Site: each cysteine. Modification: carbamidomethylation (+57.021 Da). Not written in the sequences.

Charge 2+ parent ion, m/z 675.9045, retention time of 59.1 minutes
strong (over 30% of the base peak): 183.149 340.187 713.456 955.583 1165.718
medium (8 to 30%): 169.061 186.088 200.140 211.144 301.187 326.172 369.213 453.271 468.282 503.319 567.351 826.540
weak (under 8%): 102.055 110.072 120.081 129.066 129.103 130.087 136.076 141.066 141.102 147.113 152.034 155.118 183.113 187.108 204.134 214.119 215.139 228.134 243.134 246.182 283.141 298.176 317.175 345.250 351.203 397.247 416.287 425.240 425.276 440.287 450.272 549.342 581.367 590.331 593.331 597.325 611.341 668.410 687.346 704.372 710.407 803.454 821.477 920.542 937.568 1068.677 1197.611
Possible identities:
1. GQPIEIPLSAVVK (confidence 99%)
Modified residues: none
Calculated mass: 1349.7919 Da
Precursor mass error: +1.9 ppm
Share of listed intensity explained: 75%
Observed mass: 1349.794 Da
Stretches of unproven order: G1-Q2, P7-L8
Peak labels: [(713.46, "y7+"), (955.58, "y9+"), (183.15, "PI-CO internal"), (340.19, "PIE internal"), (1165.72, "y11+"), (468.28, "PLSAV internal"), (826.54, "y8+"), (211.14, "PI internal"), (186.09, "b2+"), (453.27, "PIEI internal"), (567.35, "PLSAVV internal"), (169.06, "b2-NH3+"), (369.21, "PLSA internal"), (503.32, "y5+"), (1068.68, "y10+"), (147.11, "y1+"), (129.10, "y1-H2O+"), (937.57, "y9-H2O+"), (243.13, "IE internal"), (345.25, "y3+"), (416.29, "y4+"), (130.09, "y1-NH3+"), (298.18, "PLS internal"), (102.06, "Imm-E"), (215.14, "IE-CO internal"), (246.18, "y2+"), (283.14, "b3+")]

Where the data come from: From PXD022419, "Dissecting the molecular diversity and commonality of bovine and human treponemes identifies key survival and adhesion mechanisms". Sample conditions: organism: Treponema phagedenis; material: cell pellet. Digestion of the proteins employed trypsin. MS instrument: Q Exactive.